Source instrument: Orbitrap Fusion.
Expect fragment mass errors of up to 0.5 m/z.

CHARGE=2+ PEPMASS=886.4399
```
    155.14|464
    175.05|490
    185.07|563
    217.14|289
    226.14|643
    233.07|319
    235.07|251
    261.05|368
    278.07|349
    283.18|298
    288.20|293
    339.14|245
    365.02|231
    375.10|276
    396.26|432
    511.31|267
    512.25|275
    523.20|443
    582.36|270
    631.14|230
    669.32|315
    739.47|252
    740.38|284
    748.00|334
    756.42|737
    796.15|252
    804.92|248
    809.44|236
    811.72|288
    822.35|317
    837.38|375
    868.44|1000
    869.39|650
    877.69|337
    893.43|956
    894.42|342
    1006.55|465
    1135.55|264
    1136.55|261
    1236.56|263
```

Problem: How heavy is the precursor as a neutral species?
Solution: From (m/z − 1.00728) × 2 we get 1770.865 Da.

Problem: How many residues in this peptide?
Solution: Peptide length = 17 residues.

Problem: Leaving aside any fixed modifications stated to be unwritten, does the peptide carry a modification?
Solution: Yes, the peptide bears a heavy SILAC label on K17.

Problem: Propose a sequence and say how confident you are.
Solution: YNNGSTELHSSSVGLAK[Label:13C(6)15N(2)], 99%

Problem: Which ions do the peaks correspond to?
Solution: 155.14: y1, 226.14: y2, 261.05: b2-17, 278.07: b2, 339.14: y3, 375.10: b3-17, 396.26: y4, 582.36: y6, 669.32: y7, 748.00: y15^2+, 756.42: y8, 804.92: y16^2+, 809.44: b16^2+, 877.69: precursor-18^2+, 893.43: y9, 894.42: y9 iso1, 1006.55: y10, 1135.55: y11, 1236.56: y12

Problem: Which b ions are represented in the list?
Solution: b2 and b16.

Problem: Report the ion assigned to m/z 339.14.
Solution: The identity of the m/z 339.14 peak is y3: the last 3 residues (LAK), charge 1+.

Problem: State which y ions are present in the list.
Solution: y1, y2, y3, y4, y6, y7, y8, y9, y10, y11, y12, y15 and y16.

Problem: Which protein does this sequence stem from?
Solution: Phosphorylase b kinase regulatory subunit beta (PHKB, Q93100), residues 227 to 243.